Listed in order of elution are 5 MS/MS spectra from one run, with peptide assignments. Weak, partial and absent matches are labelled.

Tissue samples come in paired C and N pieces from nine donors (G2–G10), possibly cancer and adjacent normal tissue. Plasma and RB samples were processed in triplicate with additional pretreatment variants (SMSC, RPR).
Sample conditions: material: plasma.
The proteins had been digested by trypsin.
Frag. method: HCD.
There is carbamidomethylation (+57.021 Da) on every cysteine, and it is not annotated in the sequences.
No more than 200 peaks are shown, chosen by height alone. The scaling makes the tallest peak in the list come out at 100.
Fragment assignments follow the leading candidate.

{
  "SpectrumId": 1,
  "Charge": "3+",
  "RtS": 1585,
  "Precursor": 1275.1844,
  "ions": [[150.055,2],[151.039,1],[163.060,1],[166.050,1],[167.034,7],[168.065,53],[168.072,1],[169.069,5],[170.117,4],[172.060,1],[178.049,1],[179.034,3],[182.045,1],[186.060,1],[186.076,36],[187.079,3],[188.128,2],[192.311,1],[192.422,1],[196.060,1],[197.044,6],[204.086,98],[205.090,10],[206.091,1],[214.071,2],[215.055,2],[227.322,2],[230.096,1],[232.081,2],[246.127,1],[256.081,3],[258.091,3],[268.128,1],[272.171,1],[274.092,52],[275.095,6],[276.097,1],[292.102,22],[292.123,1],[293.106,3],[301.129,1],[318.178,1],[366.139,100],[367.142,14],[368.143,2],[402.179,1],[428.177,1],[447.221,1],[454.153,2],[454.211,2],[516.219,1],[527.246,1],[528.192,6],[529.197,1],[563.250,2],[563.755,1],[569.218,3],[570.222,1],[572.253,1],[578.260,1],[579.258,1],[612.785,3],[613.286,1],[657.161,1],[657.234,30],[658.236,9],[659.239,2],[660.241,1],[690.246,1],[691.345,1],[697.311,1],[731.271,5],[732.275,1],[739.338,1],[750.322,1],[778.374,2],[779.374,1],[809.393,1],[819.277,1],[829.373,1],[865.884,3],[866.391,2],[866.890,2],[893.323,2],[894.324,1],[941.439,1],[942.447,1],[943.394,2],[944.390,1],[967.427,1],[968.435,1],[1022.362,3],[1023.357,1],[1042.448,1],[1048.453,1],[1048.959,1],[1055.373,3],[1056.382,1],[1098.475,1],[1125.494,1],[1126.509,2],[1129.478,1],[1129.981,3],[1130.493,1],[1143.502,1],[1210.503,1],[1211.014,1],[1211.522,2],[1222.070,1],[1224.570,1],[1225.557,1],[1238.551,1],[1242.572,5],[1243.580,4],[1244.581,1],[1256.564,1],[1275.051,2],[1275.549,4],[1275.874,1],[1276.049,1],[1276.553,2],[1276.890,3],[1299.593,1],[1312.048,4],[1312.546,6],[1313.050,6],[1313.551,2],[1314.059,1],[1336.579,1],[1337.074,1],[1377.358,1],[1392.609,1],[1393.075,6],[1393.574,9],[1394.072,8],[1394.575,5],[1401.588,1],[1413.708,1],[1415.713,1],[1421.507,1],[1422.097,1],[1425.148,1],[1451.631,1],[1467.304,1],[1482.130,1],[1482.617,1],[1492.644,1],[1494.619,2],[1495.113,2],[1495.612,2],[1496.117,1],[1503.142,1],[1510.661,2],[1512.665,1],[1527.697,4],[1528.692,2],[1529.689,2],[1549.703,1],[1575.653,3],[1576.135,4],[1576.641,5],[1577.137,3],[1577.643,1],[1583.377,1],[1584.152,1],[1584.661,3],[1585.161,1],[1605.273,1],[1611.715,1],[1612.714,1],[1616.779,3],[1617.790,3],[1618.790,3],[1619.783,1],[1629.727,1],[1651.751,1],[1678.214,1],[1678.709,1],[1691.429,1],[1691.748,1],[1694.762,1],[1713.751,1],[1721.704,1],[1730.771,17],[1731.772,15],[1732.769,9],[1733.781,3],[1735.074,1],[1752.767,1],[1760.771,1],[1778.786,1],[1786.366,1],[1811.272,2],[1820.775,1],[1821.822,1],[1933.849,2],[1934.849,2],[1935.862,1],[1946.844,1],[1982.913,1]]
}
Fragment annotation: 447.221: y4; 578.260: y5 +M; 691.345: y6 +L; 778.374: y7 +S; 941.439: y8 +Y; 1126.509: y10 +AN; 402.179: b3 +CIQ; 750.322: b6 +ANY; 1210.503: b10; 168.065: oxonium HexNAc-2H2O; 186.076: oxonium HexNAc-H2O; 204.086: oxonium HexNAc; 366.139: oxonium HexHexNAc; 528.192: oxonium Hex2HexNAc; 865.884: Y1(2+); 967.427: Y2(2+); 1048.453: Y3(2+); 1129.478: Y4(2+); 1527.697: Y0; 1730.771: Y1; 1933.849: Y2; 169.069: oxonium HexNAc-2H2O 13C; 187.079: oxonium HexNAc-H2O 13C; 205.090: oxonium HexNAc 13C; 206.091: oxonium HexNAc 13C2; 367.142: oxonium HexHexNAc 13C; 368.143: oxonium HexHexNAc 13C2; 529.197: oxonium Hex2HexNAc 13C; 579.258: y5 13C; 779.374: y7 13C; 866.391: Y1(2+) 13C; 866.890: Y1(2+) 13C2; 942.447: y8 13C; 1048.959: Y3(2+) 13C; 1129.981: Y4(2+) 13C; 1130.493: Y4(2+) 13C2; 1528.692: Y0 13C; 1529.689: Y0 13C2; 1731.772: Y1 13C; 1732.769: Y1 13C2; 1733.781: Y1 13C3; 1934.849: Y2 13C; 1935.862: Y2 13C2
Candidates, best first:
* CIQANYSLMENGK, glycosylated (about 2296 Da of glycan, composition uncertain) [fairly high]
Measured neutral mass: 3822.531 Da

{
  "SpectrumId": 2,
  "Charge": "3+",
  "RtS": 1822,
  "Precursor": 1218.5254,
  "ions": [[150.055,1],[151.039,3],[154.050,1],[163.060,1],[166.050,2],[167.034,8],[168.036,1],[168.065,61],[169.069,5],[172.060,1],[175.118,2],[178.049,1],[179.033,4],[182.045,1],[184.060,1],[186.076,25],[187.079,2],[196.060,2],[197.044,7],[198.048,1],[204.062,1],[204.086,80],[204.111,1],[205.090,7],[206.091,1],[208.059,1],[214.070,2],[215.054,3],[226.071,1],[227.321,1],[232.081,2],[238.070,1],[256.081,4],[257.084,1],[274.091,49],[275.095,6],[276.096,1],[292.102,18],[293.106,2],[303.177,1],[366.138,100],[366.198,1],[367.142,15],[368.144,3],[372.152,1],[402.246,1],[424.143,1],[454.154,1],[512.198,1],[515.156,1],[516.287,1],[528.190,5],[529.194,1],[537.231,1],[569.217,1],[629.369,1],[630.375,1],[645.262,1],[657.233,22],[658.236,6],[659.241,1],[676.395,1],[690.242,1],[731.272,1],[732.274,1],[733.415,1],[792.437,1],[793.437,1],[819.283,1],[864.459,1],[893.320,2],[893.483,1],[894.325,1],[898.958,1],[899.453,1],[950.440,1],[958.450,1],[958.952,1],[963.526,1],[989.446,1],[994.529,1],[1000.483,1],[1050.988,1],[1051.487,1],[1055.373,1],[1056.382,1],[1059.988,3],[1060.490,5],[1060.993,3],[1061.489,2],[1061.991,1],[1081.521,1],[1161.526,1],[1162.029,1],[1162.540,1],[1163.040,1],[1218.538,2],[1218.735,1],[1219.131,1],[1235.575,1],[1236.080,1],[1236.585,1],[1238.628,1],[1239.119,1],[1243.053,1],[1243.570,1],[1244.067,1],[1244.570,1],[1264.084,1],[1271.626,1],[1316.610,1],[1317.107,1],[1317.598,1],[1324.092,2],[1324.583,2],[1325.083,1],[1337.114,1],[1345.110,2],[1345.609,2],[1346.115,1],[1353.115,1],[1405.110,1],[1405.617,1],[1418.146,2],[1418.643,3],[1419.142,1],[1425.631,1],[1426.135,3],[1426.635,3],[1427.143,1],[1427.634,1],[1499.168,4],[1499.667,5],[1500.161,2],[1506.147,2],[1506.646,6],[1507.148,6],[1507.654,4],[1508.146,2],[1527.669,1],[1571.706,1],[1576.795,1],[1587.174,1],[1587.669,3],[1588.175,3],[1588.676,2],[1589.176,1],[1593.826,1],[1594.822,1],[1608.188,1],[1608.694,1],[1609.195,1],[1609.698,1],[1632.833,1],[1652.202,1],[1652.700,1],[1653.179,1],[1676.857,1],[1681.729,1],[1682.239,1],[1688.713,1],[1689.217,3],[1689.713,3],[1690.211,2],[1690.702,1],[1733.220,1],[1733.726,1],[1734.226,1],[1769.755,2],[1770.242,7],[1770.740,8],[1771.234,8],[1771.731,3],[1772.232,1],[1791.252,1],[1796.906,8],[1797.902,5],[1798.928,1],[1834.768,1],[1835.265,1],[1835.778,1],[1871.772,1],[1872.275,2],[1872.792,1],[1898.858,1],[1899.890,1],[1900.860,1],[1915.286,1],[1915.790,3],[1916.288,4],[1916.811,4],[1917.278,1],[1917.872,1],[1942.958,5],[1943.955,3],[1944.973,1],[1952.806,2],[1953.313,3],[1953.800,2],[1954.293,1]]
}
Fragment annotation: no assignments
Candidates, best first: no reliable match
Measured neutral mass: 3652.554 Da

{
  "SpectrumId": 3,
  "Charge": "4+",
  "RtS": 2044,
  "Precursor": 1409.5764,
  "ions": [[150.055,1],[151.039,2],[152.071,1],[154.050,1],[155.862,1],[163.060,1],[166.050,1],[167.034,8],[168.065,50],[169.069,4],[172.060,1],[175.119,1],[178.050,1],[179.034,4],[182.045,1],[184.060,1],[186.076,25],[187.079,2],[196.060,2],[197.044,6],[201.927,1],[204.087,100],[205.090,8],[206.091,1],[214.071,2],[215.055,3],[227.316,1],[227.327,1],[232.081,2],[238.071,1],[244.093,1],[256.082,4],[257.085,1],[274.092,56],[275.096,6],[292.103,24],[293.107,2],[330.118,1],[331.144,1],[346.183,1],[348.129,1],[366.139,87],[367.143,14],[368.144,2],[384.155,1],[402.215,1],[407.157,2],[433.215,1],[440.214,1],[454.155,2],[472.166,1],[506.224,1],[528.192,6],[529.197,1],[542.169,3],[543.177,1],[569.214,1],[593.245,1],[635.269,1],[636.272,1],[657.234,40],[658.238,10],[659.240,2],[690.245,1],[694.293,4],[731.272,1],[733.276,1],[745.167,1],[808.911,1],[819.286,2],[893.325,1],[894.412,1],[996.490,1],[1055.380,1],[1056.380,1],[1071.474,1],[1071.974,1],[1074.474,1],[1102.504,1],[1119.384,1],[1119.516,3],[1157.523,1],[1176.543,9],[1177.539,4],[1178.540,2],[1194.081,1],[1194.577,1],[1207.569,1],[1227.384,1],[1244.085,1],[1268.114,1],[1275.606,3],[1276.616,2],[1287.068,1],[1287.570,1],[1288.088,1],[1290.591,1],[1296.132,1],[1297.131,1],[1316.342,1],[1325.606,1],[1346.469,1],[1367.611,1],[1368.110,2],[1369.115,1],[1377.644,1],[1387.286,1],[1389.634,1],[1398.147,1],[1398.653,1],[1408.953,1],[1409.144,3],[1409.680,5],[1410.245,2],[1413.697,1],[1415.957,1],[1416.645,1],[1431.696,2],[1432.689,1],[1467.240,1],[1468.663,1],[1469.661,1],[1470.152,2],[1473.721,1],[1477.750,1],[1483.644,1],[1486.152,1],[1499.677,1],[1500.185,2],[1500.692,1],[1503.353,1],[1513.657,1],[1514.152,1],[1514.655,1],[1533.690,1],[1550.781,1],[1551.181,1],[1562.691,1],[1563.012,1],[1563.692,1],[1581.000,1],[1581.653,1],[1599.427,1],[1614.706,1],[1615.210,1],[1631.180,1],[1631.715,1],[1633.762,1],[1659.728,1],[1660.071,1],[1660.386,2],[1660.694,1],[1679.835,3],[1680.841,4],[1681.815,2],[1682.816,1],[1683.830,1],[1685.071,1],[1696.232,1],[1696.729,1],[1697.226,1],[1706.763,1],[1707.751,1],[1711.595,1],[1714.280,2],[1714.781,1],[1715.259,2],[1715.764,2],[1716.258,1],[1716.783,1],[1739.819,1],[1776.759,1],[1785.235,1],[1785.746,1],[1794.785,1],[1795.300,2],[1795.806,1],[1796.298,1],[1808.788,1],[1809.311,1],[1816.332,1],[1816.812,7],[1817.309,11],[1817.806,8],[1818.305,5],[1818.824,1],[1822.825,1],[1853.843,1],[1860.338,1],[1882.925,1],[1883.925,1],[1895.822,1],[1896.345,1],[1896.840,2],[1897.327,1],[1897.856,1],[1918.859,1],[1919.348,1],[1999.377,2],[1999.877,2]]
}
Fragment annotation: 346.183: y3 +GNR; 694.293: y6 +TCS; 894.412: y8 +SI; 1119.516: y10 +PQ; 1176.543: y11 +G; 1275.606: y12 +V; 1431.696: y14 +GV; 1071.474: y20(2+); 244.093: b2 +DQ; 407.157: b3 +Y; 635.269: b5 +VE; 1633.762: y16-H2O; 1389.634: y26-NH3(2+); 168.065: oxonium HexNAc-2H2O; 186.076: oxonium HexNAc-H2O; 204.087: oxonium HexNAc; 274.092: oxonium NeuAc-H2O; 292.103: oxonium NeuAc; 366.139: oxonium HexHexNAc; 528.192: oxonium Hex2HexNAc; 657.234: oxonium HexHexNAcNeuAc; 1715.259: Y0(2+); 1816.812: Y1(2+); 1999.377: Y3(2+); 440.214: internal PENV; 169.069: oxonium HexNAc-2H2O 13C; 187.079: oxonium HexNAc-H2O 13C; 205.090: oxonium HexNAc 13C; 206.091: oxonium HexNAc 13C2; 275.096: oxonium NeuAc-H2O 13C; 293.107: oxonium NeuAc 13C; 367.143: oxonium HexHexNAc 13C; 368.144: oxonium HexHexNAc 13C2; 529.197: oxonium Hex2HexNAc 13C; 636.272: b5 13C; 658.238: oxonium HexHexNAcNeuAc 13C; 659.240: oxonium HexHexNAcNeuAc 13C2; 1071.974: y20(2+) 13C; 1177.539: y11 13C; 1178.540: y11 13C2; 1276.616: y12 13C; 1432.689: y14 13C; 1715.764: Y0(2+) 13C; 1716.258: Y0(2+) 13C2; 1817.309: Y1(2+) 13C; 1817.806: Y1(2+) 13C2; 1818.305: Y1(2+) 13C3; 1999.877: Y3(2+) 13C
Candidates, best first:
* DQYVEPEN(+2204.77)VTIQCDSGYGVVGPQSITCSGNR isolated at M+1 [fairly high]
Bonds covered: 11 of 30
Measured neutral mass: 5634.276 Da (M+1 peak)

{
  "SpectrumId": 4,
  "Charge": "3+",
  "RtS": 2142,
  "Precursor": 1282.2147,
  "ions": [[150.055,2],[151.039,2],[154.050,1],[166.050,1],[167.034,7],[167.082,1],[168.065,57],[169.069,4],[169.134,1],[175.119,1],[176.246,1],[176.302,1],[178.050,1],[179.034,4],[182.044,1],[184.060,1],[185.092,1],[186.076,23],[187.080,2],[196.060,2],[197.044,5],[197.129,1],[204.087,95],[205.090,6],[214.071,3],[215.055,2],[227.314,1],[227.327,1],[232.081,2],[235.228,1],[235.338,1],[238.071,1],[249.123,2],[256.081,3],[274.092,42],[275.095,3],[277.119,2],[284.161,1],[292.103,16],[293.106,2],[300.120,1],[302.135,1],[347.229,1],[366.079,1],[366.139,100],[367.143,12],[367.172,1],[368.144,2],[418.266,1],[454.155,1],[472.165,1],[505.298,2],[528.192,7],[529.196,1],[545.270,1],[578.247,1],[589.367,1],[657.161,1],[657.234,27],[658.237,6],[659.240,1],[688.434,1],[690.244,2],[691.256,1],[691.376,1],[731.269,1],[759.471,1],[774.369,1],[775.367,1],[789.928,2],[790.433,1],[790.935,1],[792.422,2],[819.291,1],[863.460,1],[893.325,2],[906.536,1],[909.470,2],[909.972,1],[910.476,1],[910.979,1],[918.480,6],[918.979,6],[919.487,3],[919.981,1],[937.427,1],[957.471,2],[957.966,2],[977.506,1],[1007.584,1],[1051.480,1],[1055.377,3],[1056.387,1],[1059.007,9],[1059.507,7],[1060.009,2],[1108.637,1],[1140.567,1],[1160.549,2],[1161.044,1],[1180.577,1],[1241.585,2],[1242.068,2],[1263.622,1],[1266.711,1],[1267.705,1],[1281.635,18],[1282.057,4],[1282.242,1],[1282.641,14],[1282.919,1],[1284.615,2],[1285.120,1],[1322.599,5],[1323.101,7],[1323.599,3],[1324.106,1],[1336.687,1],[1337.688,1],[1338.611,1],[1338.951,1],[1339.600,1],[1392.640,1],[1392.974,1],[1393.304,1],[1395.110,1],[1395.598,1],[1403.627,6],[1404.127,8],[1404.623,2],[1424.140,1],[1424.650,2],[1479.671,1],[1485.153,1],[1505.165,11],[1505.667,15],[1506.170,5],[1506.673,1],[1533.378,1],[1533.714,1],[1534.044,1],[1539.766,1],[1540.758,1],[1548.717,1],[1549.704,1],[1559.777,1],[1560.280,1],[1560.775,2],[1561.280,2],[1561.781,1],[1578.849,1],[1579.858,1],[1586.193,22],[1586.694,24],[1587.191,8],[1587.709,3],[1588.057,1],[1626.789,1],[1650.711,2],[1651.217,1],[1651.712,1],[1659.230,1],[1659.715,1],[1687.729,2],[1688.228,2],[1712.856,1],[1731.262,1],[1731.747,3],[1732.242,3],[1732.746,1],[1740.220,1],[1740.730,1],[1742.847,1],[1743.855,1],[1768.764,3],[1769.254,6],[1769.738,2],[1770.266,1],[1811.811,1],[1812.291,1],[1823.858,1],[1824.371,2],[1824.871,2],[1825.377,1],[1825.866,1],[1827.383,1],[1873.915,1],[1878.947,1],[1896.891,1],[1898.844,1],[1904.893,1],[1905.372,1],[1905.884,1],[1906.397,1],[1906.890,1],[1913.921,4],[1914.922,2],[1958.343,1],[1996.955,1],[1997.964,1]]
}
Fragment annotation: 347.229: y3 +SLK; 505.298: y5 +SA; 691.376: y6 +W; 792.422: y7 +T; 863.460: y8 +A; 1140.567: y10 +YN; 1336.687: y12 +PV; 277.119: b2 +FE; 578.247: b5 +VDS; 249.123: a2; 168.065: oxonium HexNAc-2H2O; 186.076: oxonium HexNAc-H2O; 204.087: oxonium HexNAc; 366.139: oxonium HexHexNAc; 528.192: oxonium Hex2HexNAc; 957.471: Y0(2+); 1059.007: Y1(2+); 1160.549: Y2(2+); 1322.599: Y4(2+); 1403.627: Y5(2+); 1913.921: Y0; 167.082: internal SP-H2O; 169.134: internal PV-CO; 185.092: internal SP; 197.129: internal PV; 284.161: internal SPV; 300.120: internal DSP; 302.135: internal VDS; 545.270: internal PVYNA; 169.069: oxonium HexNAc-2H2O 13C; 187.080: oxonium HexNAc-H2O 13C; 205.090: oxonium HexNAc 13C; 367.143: oxonium HexHexNAc 13C; 368.144: oxonium HexHexNAc 13C2; 529.196: oxonium Hex2HexNAc 13C; 957.966: Y0(2+) 13C; 1059.507: Y1(2+) 13C; 1060.009: Y1(2+) 13C2; 1161.044: Y2(2+) 13C; 1323.101: Y4(2+) 13C; 1323.599: Y4(2+) 13C2; 1324.106: Y4(2+) 13C3; 1337.688: y12 13C; 1404.127: Y5(2+) 13C; 1404.623: Y5(2+) 13C2; 1914.922: Y0 13C
Candidates, best first:
* FEVDSPVYNATWSASLK plus an N-glycan near 1931 Da; its composition is open [fairly high]
Measured neutral mass: 3843.622 Da

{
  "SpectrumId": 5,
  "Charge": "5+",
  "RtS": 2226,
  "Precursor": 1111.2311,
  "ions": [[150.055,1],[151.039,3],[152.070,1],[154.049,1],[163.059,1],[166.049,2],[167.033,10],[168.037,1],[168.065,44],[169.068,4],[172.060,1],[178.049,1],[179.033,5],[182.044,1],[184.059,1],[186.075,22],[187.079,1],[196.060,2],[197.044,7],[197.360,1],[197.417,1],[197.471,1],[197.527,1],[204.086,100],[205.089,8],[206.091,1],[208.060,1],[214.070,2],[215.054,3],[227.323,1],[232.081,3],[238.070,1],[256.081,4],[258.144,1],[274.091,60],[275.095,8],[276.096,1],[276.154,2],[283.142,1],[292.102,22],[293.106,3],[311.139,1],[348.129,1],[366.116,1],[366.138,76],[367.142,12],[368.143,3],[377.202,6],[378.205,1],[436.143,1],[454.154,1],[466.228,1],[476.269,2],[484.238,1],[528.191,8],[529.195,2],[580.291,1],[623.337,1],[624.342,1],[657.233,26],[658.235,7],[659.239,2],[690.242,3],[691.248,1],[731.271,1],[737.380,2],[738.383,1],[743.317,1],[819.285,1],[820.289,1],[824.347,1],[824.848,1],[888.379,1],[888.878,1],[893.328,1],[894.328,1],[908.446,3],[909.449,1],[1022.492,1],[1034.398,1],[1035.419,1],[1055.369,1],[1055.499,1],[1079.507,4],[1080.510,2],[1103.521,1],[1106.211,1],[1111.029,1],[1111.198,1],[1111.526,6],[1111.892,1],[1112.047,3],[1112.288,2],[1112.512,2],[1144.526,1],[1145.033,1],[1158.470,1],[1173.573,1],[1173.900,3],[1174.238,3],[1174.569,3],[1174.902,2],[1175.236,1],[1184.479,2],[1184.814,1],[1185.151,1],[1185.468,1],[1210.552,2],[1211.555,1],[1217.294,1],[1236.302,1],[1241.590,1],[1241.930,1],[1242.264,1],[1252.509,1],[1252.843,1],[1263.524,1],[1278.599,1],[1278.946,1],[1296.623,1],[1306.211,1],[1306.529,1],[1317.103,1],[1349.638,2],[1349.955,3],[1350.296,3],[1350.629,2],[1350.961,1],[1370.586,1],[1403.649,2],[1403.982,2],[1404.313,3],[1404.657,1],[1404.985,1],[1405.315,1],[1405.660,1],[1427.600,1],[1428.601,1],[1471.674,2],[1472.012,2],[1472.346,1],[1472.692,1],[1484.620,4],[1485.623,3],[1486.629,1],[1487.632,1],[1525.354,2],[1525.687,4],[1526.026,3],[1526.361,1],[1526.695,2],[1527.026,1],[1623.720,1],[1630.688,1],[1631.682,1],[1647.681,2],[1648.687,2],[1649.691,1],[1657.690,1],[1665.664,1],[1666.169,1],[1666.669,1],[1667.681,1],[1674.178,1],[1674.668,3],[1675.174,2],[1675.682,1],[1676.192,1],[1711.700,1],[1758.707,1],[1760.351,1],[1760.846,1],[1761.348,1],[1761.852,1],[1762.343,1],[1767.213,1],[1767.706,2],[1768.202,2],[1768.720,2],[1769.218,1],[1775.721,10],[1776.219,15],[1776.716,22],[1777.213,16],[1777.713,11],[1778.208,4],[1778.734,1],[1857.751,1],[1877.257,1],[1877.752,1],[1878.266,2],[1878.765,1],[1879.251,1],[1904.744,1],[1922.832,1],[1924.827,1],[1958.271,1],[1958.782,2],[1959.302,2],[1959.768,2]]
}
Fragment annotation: no assignments
Candidates, best first: no peptide assigned
Measured neutral mass: 5551.119 Da